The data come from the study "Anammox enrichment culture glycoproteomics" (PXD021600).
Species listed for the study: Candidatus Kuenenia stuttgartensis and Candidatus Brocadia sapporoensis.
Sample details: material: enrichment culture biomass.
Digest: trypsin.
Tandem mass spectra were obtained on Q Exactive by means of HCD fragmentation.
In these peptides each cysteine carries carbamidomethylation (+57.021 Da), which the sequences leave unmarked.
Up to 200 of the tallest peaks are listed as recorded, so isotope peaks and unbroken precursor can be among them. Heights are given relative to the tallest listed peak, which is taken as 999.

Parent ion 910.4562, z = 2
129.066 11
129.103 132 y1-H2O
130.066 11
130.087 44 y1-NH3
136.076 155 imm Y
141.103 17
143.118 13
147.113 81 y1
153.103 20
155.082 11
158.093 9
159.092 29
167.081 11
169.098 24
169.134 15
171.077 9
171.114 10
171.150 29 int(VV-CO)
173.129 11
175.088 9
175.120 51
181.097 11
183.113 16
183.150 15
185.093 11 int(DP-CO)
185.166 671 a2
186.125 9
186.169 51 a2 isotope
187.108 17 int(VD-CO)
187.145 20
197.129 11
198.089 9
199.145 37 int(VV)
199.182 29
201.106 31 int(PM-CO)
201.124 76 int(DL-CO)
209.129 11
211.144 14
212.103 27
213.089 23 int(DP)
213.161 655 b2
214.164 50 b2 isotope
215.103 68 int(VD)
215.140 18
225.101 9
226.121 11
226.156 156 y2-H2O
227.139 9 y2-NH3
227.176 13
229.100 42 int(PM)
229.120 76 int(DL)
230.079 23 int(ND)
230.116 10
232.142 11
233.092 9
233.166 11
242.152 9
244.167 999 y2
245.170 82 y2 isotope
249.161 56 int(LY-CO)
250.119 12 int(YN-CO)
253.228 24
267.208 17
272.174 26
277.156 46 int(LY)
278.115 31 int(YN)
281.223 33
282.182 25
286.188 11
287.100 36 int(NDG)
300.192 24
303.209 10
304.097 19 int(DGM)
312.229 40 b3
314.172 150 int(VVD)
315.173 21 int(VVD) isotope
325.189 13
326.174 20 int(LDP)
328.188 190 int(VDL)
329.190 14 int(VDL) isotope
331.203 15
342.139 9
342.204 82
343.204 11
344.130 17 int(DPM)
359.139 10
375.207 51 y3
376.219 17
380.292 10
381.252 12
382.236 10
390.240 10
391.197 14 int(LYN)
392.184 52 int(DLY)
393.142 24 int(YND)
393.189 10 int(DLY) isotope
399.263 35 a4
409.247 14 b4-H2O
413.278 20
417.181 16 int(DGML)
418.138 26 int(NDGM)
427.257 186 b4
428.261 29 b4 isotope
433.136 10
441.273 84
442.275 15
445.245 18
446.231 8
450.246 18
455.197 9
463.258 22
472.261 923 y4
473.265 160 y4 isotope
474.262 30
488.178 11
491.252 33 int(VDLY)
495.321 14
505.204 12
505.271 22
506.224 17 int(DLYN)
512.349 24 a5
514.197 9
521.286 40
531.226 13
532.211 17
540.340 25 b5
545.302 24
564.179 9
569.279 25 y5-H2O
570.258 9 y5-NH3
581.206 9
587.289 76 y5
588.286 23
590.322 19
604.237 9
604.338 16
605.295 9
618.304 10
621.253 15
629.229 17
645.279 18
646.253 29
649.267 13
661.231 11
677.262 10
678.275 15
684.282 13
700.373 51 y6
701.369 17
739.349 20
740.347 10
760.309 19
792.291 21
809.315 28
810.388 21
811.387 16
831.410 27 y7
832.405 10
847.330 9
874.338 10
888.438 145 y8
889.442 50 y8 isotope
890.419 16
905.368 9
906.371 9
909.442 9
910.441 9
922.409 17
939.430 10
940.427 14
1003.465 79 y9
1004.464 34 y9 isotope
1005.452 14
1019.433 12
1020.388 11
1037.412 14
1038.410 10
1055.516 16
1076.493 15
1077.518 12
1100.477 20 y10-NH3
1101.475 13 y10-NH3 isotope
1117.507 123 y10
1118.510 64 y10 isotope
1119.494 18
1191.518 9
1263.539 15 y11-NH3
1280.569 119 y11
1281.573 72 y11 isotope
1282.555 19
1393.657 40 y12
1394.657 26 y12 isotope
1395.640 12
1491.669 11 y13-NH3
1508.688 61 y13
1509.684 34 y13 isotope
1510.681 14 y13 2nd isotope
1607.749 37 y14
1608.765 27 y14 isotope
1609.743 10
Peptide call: IVVDLYNDGMLDPMPK
Estimated confidence: 99%
Modified residues: none | Molecular formula: C81H130N18O25S2 | Calculated mass: 1818.8896 Da | Mass error: +4.5 ppm | Backbone bonds with an ion: 14 of 15 | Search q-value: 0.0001 | Source protein: Putative hydroxylamine oxidoreductase hao (hao, Q1Q7J1) | Residues: 445-460 | Neutral mass: 1818.898 Da